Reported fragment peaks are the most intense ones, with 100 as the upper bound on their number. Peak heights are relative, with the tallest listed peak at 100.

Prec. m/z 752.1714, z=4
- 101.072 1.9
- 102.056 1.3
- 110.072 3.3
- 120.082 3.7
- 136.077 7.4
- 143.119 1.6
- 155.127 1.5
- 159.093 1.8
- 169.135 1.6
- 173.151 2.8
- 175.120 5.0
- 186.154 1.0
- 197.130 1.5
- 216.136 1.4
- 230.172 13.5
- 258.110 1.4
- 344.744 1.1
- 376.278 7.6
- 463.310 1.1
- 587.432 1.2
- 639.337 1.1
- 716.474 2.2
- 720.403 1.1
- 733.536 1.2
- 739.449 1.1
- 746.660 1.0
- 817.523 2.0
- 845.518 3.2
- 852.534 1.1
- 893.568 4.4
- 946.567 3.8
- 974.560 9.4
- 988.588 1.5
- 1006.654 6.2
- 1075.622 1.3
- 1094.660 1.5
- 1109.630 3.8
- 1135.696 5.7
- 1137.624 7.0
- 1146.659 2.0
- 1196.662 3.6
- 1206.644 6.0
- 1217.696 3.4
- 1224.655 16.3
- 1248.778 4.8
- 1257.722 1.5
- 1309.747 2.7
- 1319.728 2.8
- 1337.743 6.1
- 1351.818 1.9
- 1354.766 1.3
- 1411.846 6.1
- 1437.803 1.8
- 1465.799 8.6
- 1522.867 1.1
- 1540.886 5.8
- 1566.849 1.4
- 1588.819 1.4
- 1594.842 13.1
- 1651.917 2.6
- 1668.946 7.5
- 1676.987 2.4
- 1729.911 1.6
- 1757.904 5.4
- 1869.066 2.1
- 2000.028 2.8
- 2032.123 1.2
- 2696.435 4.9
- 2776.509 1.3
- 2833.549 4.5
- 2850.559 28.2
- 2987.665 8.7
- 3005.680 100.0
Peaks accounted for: 101.072 imm Q, 102.056 imm E, 136.077 imm Y, 230.172 tag ion, 376.278 y1, 587.432 b1, 716.474 b2, 733.536 y2, 817.523 a3, 845.518 b3, 893.568 y3, 946.567 a4, 974.560 b4, 1006.654 y4, 1109.630 a5, 1135.696 y5, 1137.624 b5, 1196.662 a6, 1206.644 b6-H2O, 1224.655 b6, 1248.778 y6, 1309.747 a7, 1319.728 b7-H2O, 1337.743 b7, 1411.846 y7, 1437.803 a8, 1465.799 b8, 1522.867 y8-H2O, 1540.886 y8, 1566.849 a9, 1594.842 b9, 1651.917 y9-NH3, 1668.946 y9, 1729.911 a10, 1757.904 b10, 1869.066 y11, 2000.028 b12, 2032.123 y12, 3005.680 prec
ID: [+229.1629]-K[+229.1629]EEEYSIQEYLEIC[+57.0215]K[+229.1629]K[+229.1629] [99%]
PTMs: a TMT 6/10/11-plex tag on the N-terminus, a TMT 6/10/11-plex tag on K1, carbamidomethylation on C14, a TMT 6/10/11-plex tag on K15 and a TMT 6/10/11-plex tag on K16 | Calculated monoisotopic mass: 3004.6603 Da | Mass error: -1.2 ppm | Explained intensity: 74% | Taxon: Cupriavidus necator

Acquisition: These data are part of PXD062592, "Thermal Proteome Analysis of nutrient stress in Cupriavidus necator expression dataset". Taxon: Cupriavidus necator H16. Protease: trypsin. Recorded on Q Exactive. Processing: isotope clusters collapsed and converted to charge 1; other peaks left as measured.